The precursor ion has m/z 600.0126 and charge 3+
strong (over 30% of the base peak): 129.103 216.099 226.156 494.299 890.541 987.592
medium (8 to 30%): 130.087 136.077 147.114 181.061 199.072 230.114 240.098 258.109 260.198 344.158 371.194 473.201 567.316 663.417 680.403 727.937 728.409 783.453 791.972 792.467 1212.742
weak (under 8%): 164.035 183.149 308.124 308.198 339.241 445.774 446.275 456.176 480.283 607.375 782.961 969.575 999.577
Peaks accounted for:
m/z 129.103: y1-H2O
m/z 130.087: y1-NH3
m/z 136.077: immonium Y
m/z 147.114: y1
m/z 199.072: b2-NH3
m/z 216.099: b2
m/z 226.156: int(PK)
m/z 230.114: int(QE-CO)
m/z 240.098: int(QE-H2O)
m/z 258.109: int(QE)
m/z 260.198: y2
m/z 308.124: int(SGY)
m/z 308.198: int(PPI)
m/z 339.241: int(LPK)
m/z 344.158: b3
m/z 371.194: int(QEL)
m/z 445.774: y8^2
m/z 446.275: y8^2 13C
m/z 456.176: b4-NH3
m/z 473.201: b4
m/z 480.283: y4
m/z 494.299: y9^2
m/z 567.316: y5
m/z 663.417: y12^2
m/z 680.403: y6
m/z 727.937: y13^2
m/z 782.961: y14-H2O^2
m/z 783.453: y14-NH3^2
m/z 791.972: y14^2
m/z 792.467: y14^2 13C
m/z 890.541: y8
m/z 969.575: y9-H2O
m/z 987.592: y9
m/z 1212.742: y11
What it could be:
- SQQELPKPPILSGYLK | very strong
PTMs: none
Formula: C83H136N20O24
Error: +6.9 ppm
Explained intensity: 93%
Bonds covered: 11 of 15
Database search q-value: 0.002
Protein: PH domain-containing protein DDB_G0275795 (DDB_G0275795, Q1ZXL0)
Protein's organism: Dictyostelium discoideum
Measured neutral mass: 1797.016 Da
Termini: one end was not made by the enzyme
Residues the ladder does not order: S1-Q2, P6-K7, P9-I10, G13-Y14

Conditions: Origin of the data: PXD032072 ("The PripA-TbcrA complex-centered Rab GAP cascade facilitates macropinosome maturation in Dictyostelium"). The biological source of the sample is Dictyostelium discoideum. The proteins underwent trypsin digestion. How were the spectra acquired? On Q Exactive, using HCD.